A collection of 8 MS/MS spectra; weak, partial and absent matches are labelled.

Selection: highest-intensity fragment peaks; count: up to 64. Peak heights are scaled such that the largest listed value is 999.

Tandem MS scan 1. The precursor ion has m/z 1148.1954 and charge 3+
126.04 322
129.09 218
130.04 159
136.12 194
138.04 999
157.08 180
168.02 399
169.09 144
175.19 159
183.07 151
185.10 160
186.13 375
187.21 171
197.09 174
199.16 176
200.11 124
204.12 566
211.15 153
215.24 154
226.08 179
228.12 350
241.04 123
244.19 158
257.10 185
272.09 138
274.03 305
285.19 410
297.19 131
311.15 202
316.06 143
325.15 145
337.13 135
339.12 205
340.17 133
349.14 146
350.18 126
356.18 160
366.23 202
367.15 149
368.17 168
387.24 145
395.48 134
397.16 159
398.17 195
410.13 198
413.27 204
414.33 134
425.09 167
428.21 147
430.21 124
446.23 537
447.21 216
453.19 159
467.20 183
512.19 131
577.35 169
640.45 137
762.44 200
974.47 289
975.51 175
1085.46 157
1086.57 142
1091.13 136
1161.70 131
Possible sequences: no reliable match

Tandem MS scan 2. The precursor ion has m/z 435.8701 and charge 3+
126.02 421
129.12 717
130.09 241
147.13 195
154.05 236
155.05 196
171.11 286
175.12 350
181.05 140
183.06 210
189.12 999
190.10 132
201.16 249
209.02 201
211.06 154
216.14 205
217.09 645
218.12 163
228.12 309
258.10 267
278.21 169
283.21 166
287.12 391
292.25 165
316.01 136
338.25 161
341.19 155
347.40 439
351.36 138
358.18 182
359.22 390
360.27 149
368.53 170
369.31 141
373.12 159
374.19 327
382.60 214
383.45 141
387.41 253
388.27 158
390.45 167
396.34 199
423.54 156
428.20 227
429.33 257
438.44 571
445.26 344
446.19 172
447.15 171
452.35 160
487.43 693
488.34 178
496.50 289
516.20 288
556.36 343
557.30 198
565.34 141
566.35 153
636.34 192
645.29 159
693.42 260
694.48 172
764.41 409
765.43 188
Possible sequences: no reliable match

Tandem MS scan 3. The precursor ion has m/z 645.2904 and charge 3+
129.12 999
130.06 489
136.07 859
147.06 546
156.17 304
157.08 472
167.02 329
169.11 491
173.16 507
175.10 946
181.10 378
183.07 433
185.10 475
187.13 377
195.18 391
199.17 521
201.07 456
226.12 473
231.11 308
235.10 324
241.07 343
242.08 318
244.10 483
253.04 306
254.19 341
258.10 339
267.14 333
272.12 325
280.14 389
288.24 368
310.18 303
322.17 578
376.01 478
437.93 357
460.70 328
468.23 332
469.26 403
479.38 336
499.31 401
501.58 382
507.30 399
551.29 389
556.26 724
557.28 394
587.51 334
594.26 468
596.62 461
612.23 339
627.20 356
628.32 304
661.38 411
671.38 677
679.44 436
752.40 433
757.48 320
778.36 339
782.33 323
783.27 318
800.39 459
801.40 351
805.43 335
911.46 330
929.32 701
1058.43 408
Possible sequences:
#1 T[Phospho]PVKPSSVEEEDSFFR 60%
#2 TPVKPS[Phospho]SVEEEDSFFR 25%
#3 TPVKPSS[Phospho]VEEEDSFFR 15%
Localization is not certain.
Source protein: AF4/FMR2 family member 4 (Aff4, Q9ESC8); Protein's organism: Mus musculus
Interpreted peaks (top candidate): y(1)-H2O+ = 157.08, y(1)+ = 175.10, b(2)-H3PO4+ = 181.10, b(3)-H3PO4+ = 280.14, y(2)+ = 322.17, y(3)+ = 469.26, y(4)+ = 556.26, y(5)+ = 671.38, y(6)+ = 800.39, y(7)+ = 929.32, y(8)+ = 1058.43

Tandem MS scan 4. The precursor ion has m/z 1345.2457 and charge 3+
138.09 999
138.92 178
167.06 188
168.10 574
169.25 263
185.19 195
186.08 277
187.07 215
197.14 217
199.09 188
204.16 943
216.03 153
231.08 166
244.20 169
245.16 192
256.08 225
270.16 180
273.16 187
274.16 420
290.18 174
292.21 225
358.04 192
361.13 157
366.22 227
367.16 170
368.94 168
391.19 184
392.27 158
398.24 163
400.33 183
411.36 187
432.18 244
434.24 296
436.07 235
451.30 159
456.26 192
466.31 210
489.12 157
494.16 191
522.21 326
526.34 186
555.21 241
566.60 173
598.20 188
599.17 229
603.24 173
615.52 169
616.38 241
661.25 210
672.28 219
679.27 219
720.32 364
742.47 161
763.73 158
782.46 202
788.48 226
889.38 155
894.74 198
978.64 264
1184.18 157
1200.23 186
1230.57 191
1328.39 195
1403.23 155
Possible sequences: unassigned

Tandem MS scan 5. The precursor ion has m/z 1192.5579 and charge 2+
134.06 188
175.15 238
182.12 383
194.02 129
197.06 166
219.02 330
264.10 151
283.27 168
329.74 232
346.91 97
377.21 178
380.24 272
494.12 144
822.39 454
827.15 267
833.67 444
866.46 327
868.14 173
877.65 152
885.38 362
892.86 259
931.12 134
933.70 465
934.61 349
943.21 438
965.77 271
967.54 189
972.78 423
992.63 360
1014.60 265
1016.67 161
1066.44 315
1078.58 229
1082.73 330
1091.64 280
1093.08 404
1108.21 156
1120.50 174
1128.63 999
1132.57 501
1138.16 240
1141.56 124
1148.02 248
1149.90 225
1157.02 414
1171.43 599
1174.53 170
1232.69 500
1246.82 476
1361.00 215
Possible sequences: unknown

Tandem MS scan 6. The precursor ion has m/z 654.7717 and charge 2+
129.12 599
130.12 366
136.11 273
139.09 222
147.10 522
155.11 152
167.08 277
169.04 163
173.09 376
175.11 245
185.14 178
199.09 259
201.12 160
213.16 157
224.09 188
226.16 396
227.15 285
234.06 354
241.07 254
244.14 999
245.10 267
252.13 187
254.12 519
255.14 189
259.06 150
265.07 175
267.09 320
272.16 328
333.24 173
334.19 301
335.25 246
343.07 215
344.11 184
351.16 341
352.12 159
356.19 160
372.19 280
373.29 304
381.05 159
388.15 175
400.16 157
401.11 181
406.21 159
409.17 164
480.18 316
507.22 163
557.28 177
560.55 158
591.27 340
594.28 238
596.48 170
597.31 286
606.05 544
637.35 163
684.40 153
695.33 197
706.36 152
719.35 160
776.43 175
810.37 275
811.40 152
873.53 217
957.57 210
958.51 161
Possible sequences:
#1 S[Phospho]PSFDTSTATSK 90%
#2 SPS[Phospho]FDTSTATSK 5%
Localization is not certain.
Formula: C51H82N13O25P; Precursor error: +0.5 ppm; Bond coverage: 9 of 11; Source protein: Protein dispatched homolog 2 (Disp2, Q8CIP5); Protein's organism: Mus musculus
Interpreted peaks (top candidate): y(1)-H2O+ = 129.12, y(1)+ = 147.10, b(2)-H3PO4+ = 167.08, y(2)+ = 234.06, b(3)-H3PO4+ = 254.12, b(2)+ = 265.07, b(3)-H2O+ = 334.19, y(4)-H2O+ = 388.15, b(4)-H3PO4+ = 401.11, y(4)+ = 406.21, y(5)+ = 507.22, y(6)+ = 594.28, prec-H3PO4++ = 606.05, y(7)+ = 695.33, y(8)+ = 810.37, y(8)+ isotope = 811.40, y(9)+ = 957.57, y(9)+ isotope = 958.51

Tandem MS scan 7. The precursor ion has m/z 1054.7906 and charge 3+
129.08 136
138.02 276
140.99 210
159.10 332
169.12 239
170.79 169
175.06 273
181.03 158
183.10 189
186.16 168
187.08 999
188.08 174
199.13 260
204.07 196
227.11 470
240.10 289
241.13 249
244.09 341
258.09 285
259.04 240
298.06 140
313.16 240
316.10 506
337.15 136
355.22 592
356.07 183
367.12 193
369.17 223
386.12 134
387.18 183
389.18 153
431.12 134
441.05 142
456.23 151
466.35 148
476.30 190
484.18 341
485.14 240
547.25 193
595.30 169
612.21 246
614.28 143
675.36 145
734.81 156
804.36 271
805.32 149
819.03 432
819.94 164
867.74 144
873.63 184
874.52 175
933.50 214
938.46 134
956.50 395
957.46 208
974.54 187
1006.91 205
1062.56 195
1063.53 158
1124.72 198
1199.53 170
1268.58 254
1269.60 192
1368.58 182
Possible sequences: unassigned

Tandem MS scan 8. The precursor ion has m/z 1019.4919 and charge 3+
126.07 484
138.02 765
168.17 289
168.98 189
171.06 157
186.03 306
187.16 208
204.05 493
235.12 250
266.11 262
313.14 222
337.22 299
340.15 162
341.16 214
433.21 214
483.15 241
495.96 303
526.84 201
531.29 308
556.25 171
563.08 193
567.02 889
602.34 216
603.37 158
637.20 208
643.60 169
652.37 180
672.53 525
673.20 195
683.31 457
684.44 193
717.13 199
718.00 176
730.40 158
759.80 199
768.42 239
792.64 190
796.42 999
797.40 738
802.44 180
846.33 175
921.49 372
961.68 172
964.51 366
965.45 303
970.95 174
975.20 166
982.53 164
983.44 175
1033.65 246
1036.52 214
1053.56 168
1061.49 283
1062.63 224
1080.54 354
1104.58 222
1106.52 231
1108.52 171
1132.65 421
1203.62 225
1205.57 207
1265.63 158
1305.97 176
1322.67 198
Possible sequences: unidentified

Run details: Derived from Mus musculus. Tandem mass spectra were obtained on Orbitrap Fusion Lumos. The fragment scans are low resolution (about ±0.5 m/z).